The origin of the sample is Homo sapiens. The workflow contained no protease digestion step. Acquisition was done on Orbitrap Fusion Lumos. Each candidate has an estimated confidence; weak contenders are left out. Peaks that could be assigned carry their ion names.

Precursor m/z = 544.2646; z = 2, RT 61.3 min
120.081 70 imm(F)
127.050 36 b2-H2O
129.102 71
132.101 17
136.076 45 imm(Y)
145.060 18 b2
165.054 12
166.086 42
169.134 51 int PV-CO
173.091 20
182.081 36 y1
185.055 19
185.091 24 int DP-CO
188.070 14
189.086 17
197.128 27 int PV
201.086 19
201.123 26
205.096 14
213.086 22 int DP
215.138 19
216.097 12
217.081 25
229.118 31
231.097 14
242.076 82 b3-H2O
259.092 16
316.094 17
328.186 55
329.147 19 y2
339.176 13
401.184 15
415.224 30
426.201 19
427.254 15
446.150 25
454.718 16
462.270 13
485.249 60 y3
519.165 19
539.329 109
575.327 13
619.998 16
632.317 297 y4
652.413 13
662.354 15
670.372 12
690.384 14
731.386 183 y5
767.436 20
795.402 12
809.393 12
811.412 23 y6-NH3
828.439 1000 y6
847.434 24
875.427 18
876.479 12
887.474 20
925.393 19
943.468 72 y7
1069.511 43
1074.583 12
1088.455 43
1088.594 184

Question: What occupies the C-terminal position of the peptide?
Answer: Tyrosine, i.e. Y.

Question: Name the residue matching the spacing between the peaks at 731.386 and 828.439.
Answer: The two peaks differ by 97.053; this matches proline (P), residue mass 97.053.

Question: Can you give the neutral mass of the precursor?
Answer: 1086.515 Da; that is (m/z − 1.00728) times 2.

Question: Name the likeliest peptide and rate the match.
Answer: GSDPVFRFY
Assignment confidence: 0.99
Close rivals: none

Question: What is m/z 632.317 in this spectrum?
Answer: m/z 632.317 is assigned as y4, that is, the last 4 residues (FRFY), charge 1+.

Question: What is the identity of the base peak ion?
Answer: The ion y6 gives the peak at m/z 828.439; it corresponds to the last 6 residues (PVFRFY), charge 1+.

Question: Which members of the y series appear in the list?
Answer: y1, y2, y3, y4, y5, y6 and y7.